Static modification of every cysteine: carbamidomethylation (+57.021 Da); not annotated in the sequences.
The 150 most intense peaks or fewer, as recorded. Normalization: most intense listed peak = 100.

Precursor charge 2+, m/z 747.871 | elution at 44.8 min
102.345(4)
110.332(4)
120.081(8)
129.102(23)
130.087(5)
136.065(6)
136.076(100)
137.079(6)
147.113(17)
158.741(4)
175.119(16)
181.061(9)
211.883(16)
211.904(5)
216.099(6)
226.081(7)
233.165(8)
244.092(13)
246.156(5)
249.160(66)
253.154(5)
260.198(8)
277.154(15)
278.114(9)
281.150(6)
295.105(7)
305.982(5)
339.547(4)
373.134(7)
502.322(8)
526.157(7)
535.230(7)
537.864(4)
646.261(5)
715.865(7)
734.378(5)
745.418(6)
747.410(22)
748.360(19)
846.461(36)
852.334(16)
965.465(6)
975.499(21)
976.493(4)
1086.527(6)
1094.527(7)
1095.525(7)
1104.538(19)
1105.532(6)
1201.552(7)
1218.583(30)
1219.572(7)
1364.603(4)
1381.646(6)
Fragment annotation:
y1	147.113
y2	260.198
y4	502.322
y6	745.418
y7	846.461
y8	975.499
y9	1104.538
y10	1218.583
y11	1381.646
b2	277.154
y1-H2O	129.102
y1-NH3	130.087
y9-H2O	1086.527
y10-NH3	1201.552
y11-NH3	1364.603
a2	249.160
int(TN)	216.099
int(NE-H2O)	226.081
int(NE)	244.092
int(YN)	278.114
int(NEE)	373.134
imm. Y	136.076
imm. Y+i	137.079
y9+i	1105.532
Candidate: IYNEETNEELIK [very high, 99%]
PTMs: none | Intensity explained: 65% | Cleavages seen: 9 of 11 | Organism: Clostridioides difficile | Stretches of unproven order: N7-E8, E9-L10

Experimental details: Taxon: Clostridioides difficile 630. Peptides were generated by digestion with trypsin. The spectra come from Q Exactive HF, and fragmentation was by HCD.